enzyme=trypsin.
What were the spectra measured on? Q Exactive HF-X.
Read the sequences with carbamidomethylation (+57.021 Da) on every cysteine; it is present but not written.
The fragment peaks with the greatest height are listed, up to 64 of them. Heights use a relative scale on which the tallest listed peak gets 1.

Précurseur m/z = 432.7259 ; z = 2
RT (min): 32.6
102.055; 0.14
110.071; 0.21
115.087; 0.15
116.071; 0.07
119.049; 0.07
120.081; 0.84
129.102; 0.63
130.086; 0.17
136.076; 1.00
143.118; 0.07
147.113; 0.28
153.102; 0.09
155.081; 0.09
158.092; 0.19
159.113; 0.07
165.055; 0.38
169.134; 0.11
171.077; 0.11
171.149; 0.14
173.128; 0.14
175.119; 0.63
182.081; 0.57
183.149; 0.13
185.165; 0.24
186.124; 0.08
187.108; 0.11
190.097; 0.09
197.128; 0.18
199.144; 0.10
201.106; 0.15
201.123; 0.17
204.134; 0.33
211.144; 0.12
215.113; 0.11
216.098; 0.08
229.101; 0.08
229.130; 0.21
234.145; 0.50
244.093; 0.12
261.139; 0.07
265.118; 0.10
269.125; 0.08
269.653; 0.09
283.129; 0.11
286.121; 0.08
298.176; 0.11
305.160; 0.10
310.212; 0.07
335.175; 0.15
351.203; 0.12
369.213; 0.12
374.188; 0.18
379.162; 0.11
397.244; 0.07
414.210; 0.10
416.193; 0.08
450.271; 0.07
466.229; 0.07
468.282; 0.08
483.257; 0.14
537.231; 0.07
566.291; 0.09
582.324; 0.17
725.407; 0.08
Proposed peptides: {"VPLSANTY": "secure"}
Mods: none | Molecular formula: C39H61N9O13 | Calculated monoisotopic mass: 863.4389 Da | Mass error: -1.9 ppm | Explained intensity: 27% | Backbone bonds with an ion: 6 of 7 | Measured neutral mass: 863.437 Da | Order not fixed by the main ion series: V1-P2
Assigned peaks: y(1) at 182.081 | y(2) at 283.129 | b(2) at 197.128 | b(3) at 310.212 | b(4) at 397.244 | b(5) at 468.282 | b(6) at 582.324 | y(2)-H2O at 265.118 | y(3)-H2O at 379.162 | y(5)-H2O at 537.231 | b(5)-H2O at 450.271 | a(2) at 169.134 | int PLS at 298.176 | int PLSA at 369.213 | int PLSAN at 483.257 | imm. Y at 136.076